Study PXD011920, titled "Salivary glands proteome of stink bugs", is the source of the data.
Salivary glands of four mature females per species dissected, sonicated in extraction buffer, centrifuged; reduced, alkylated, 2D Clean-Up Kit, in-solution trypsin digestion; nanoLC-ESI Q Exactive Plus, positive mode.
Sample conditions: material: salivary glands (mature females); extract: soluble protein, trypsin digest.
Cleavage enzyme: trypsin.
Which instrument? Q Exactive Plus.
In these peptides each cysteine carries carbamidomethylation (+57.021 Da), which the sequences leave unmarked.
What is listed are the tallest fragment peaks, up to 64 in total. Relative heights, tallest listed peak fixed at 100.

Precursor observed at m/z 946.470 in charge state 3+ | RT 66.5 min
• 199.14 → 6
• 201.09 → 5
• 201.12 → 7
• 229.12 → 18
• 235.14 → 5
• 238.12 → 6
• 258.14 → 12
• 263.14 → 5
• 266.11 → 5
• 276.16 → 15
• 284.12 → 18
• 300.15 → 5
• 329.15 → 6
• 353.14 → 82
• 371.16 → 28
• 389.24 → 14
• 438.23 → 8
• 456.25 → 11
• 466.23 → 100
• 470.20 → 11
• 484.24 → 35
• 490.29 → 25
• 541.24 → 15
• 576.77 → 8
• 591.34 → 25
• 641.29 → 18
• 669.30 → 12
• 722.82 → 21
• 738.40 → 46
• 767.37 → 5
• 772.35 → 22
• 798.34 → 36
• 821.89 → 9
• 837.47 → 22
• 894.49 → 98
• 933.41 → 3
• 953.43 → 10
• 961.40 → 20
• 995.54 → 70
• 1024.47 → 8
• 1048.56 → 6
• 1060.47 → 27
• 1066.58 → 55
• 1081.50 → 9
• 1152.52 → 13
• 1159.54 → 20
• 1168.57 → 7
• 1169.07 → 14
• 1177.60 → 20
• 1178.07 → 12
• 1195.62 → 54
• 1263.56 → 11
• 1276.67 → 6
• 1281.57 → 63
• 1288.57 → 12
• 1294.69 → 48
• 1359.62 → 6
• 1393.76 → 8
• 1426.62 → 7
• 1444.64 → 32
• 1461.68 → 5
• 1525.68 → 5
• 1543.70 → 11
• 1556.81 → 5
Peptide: unknown